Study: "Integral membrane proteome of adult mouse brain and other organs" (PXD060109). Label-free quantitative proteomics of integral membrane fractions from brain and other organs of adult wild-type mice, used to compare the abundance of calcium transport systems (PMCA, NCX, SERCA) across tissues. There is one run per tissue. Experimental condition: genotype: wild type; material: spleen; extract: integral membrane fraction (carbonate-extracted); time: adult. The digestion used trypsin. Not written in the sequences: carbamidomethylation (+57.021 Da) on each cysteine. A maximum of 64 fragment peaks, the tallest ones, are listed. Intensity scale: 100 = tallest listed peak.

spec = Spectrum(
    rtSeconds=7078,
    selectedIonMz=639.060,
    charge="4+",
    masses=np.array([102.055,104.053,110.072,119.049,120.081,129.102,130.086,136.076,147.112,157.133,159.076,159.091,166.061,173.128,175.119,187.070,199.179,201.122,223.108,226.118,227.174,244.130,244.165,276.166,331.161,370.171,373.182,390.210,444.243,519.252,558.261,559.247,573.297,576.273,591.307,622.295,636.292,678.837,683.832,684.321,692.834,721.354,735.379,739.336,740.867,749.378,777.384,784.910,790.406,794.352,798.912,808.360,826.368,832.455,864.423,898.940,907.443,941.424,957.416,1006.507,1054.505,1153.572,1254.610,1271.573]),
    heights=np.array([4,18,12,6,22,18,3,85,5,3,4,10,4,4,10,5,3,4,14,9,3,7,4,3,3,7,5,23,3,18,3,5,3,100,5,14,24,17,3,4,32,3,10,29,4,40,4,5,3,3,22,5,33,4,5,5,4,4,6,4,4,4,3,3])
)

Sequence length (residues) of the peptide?
Residues: 21.

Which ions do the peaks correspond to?
y_5 at 576.27; imm(Y) at 136.08; b_12(2+) at 749.38; y_7 at 826.37; b_11(2+) at 692.83; y_6 at 739.34; b_10(2+) at 636.29; y_3 at 390.21; imm(F) at 120.08; b_13(2+) at 798.91; y_4 at 519.25; imm(M) at 104.05; imm(H) at 110.07; y_1 at 175.12; imm(W) at 159.09; b_2-H2O at 226.12; y_6(2+) at 370.17; b_2 at 244.13; y_8 at 957.42; y_3-NH3 at 373.18; int GE at 187.07; b_15-H2O(2+) at 898.94; b_5 at 591.31; b_14(2+) at 864.42; y_5-NH3 at 559.25; y_7-H2O at 808.36; int GE-CO at 159.08; imm(E) at 102.06; b_12-NH3(2+) at 740.87; int SL at 201.12; b_11-NH3(2+) at 684.32; int SL-CO at 173.13; b_6 at 777.38; int LL-CO at 199.18; y_5-H2O at 558.26; b_4 at 444.24; y_2 at 276.17; int LL at 227.17; b_11-H2O(2+) at 683.83; b_10 at 1271.57; b_3 at 331.16; b_13-NH3(2+) at 790.41; b_5-H2O at 573.30

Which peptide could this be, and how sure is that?
* DKSLFWENNHLLVMSYGENTR - high

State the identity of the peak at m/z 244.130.
The peak at m/z 244.130 belongs to b_2, i.e. the first 2 residues (DK), charge 1+.